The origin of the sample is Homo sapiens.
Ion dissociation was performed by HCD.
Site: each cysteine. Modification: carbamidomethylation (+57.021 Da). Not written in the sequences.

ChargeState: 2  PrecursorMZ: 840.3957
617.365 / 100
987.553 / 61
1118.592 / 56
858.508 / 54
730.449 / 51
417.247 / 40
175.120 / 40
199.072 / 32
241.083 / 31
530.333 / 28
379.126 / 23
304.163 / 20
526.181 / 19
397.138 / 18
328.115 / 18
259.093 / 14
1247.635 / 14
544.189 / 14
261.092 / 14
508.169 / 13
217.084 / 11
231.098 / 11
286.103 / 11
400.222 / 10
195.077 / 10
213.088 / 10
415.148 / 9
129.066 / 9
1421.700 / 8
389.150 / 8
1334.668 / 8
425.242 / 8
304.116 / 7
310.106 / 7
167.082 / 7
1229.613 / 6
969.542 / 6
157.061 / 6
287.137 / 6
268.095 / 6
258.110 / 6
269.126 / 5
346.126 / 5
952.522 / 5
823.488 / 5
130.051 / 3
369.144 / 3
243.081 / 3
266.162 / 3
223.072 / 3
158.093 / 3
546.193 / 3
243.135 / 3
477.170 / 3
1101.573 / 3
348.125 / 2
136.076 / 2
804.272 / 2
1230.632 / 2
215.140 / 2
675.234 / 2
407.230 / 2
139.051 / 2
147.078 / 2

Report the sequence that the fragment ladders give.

Neutral precursor mass: 1678.777 Da, from m/z 840.3957 at charge 2+.

The y ladder begins at 19.018 (water plus a proton) and is read from the C-terminus:
y1 175.120: +156.102 = R
y2 304.163: +129.043 = E
y3 417.247: +113.084 = L/I
y4 530.333: +113.086 = L/I
y5 617.365: +87.032 = S
y6 730.449: +113.084 = L/I
y7 858.508: +128.059 = Q
y8 987.553: +129.045 = E
y9 1118.592: +131.039 = M
y10 1247.635: +129.043 = E
y11 1334.668: +87.033 = S
y12 1421.700: +87.032 = S
Step from the last y ion to MH+: 258.08 = perhaps E + E

For the b series, read from the N-terminus and start from a proton (1.007):
b2 259.093: +258.086 = perhaps E + E
b3 346.126: +87.033 = S

That gives <258.086>SSEMEQLSLLER; these steps do not settle the rest. I and L are not distinguished.

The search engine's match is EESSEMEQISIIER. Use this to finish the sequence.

The gap of 258.086 is EE, calculated 258.085.
The peptide's calculated mass is 1678.772 Da.

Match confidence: 0.99
Fragment matches:
ion	m/z
y1-NH3+	158.093
y1+	175.120
ES-H2O internal	199.072
IE-CO internal	215.140
ES internal	217.084
a2+	231.098
b2-H2O+	241.083
EM-H2O internal	243.081
IE internal	243.135
EQ internal	258.110
b2+	259.093
EM internal	261.092
ESS-H2O internal	286.103
y2-NH3+	287.137
ESS internal	304.116
y2+	304.163
b3-H2O+	328.115
b3+	346.126
SEM internal	348.125
MEQ internal	389.150
y3-NH3+	400.222
b4-H2O+	415.148
y3+	417.247
SEME internal	477.170
y4+	530.333
b5-H2O+	544.189
y5+	617.365
b6-H2O+	675.234
y6+	730.449
b7-H2O+	804.272
y7+	858.508
y8-H2O+	969.542
y8+	987.553
y9-NH3+	1101.573
y9+	1118.592
y10+	1247.635
y11+	1334.668
y12+	1421.700